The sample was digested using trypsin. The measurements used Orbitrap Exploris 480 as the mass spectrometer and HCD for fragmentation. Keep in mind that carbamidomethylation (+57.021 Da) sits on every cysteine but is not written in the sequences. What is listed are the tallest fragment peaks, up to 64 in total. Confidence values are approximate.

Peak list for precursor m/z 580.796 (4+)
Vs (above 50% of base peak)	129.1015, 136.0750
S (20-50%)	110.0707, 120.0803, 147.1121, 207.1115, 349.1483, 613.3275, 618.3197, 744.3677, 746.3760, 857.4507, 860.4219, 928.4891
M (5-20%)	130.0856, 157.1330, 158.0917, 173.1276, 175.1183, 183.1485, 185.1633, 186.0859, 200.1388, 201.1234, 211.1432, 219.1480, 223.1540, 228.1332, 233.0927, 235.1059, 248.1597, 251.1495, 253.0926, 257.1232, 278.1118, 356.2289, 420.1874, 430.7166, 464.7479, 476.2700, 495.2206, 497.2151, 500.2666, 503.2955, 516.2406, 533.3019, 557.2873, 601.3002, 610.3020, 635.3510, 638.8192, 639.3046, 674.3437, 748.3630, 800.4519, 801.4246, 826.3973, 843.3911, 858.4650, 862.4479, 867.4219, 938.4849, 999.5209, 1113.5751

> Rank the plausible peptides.
KINFDQNIAYNAALMHDITK [firm, 99%]

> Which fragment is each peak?
147.11 (y1), 248.16 (y2), 476.27 (y4), 613.33 (y5), 744.37 (y6), 857.45 (y7), 928.49 (y8), 464.75 (y8++), 999.52 (y9), 500.27 (y9++), 1113.58 (y10), 557.29 (y10++), 638.82 (y11++), 674.34 (y12++), 356.23 (b3), 503.30 (b4), 618.32 (b5), 746.38 (b6), 860.42 (b7), 430.72 (b7++), 129.10 (y1-H2O), 130.09 (y1-NH3), 601.30 (b5-NH3), 843.39 (b7-NH3), 158.09 (internal NA-CO), 186.09 (internal NA), 200.14 (internal IN-CO), 207.11 (internal AY-CO), 228.13 (internal IN), 235.11 (internal AY), 253.09 (internal HD), 257.12 (internal NAA), 278.11 (internal YN), 349.15 (internal AYN), 420.19 (internal AYNA), 497.22 (internal LMHD), 110.07 (imm(H)), 120.08 (imm(F)), 136.08 (imm(Y))

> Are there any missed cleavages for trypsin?
The missed-cleavage count is 1, with no cut after K1.

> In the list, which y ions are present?
y1, y2, y4, y5, y6, y7, y8, y9, y10, y11 and y12.